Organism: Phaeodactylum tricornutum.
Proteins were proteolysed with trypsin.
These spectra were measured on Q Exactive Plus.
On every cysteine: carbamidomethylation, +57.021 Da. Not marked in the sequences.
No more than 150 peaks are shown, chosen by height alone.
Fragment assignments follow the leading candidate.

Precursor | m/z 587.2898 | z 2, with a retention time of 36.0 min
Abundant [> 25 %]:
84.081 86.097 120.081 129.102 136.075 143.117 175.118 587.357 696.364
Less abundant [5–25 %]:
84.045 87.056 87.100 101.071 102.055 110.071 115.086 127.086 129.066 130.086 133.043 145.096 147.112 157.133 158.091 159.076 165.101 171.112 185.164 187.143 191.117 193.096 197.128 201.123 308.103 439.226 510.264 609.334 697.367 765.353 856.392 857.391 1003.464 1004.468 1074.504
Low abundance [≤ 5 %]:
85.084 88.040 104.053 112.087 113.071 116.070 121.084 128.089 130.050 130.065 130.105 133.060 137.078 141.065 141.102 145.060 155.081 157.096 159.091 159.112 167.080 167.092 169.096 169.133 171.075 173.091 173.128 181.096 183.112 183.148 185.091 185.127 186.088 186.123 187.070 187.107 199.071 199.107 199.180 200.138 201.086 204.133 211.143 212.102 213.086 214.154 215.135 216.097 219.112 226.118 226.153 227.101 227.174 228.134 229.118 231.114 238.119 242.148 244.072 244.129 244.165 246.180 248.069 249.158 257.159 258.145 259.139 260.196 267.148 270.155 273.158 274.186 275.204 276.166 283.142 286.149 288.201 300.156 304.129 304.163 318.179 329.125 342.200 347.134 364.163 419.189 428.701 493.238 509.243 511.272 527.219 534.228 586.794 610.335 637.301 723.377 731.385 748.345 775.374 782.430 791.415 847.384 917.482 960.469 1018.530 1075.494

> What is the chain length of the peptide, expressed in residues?
Residue count: 10.

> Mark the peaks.
y1 175.118 | y2 276.166 | y3 439.226 | y4 510.264 | y5 609.334 | y6 696.364 | y7 856.392 | y7(2+) 428.701 | y8 1003.464 | y9 1074.504 | b2 171.112 | b3 318.179 | y1-NH3 158.091 | y2-NH3 259.139 | y4-NH3 493.238 | a2 143.117 | int SVA 258.145 | int CSV-H2O 329.125 | int CSV 347.134 | imm R-NH3 112.087 | imm F 120.081 | imm C(cam) 133.043 | imm Y 136.075 | imm F 13C 121.084 | imm Y 13C 137.078 | y4 13C 511.272 | y5 13C 610.335 | y6 13C 697.367 | y7 13C 857.391 | y8 13C 1004.468

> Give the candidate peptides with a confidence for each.
VAFCSVAYTR
Probability correct: 0.99

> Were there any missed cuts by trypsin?
No, none.

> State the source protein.
Fungal lipase-type domain-containing protein (PHATRDRAFT_50397, B7GDZ4), residues 170 to 179.

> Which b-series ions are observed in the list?
b2 and b3.

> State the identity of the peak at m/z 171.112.
m/z 171.112 is identified as b2, representing the first 2 residues (VA), charge 1+.